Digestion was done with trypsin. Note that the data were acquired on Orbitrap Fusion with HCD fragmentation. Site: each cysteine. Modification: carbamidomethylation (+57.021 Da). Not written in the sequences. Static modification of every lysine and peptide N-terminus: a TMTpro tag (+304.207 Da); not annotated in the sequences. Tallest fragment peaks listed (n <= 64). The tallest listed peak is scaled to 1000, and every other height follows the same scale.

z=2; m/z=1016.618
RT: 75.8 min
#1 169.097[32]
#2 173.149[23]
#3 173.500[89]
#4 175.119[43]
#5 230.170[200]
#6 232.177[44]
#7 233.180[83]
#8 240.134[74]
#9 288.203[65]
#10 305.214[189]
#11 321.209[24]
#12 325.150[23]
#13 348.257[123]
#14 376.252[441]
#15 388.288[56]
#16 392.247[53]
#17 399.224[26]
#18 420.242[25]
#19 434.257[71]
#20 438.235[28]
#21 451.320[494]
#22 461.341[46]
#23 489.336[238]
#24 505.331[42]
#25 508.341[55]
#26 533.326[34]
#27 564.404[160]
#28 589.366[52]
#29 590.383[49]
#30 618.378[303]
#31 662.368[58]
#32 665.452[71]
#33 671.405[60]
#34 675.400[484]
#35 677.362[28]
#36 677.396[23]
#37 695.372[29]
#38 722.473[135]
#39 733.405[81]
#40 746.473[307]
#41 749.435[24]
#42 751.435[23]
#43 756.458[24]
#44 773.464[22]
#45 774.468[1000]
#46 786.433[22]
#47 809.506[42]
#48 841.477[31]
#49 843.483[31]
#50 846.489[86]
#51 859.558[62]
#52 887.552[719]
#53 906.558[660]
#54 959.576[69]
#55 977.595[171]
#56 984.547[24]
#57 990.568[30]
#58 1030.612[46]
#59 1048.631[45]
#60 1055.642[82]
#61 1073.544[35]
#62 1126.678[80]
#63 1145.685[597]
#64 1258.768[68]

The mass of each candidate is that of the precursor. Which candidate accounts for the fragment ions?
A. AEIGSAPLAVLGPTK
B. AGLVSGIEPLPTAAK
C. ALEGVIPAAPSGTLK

The answer is ALEGVIPAAPSGTLK, option C. The matched b and y ions number 4 for A, 2 for B and 18 for C.

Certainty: 99%
Labelled peaks:
- b5+, 774.468
- b6+, 887.552
- y6+, 906.558
- y9+, 1145.685
- y1+, 451.320
- b4+, 675.400
- b1+, 376.252
- a5+, 746.473
- b3+, 618.378
- b2+, 489.336
- cleaved tag, 305.214
- y7+, 977.595
- y2+, 564.404
- y4+, 722.473
- a1+, 348.257
- b8+, 1055.642
- b9+, 1126.678
- PAA internal, 240.134
- y3+, 665.452
- y7-H2O+, 959.576
- y10+, 1258.768
- a6+, 859.558
- a3+, 590.383
- a2+, 461.341
- y8-H2O+, 1030.612
- y8+, 1048.631
- y5+, 809.506
- PA internal, 169.097
- LEGV internal, 399.224
- b5-H2O+, 756.458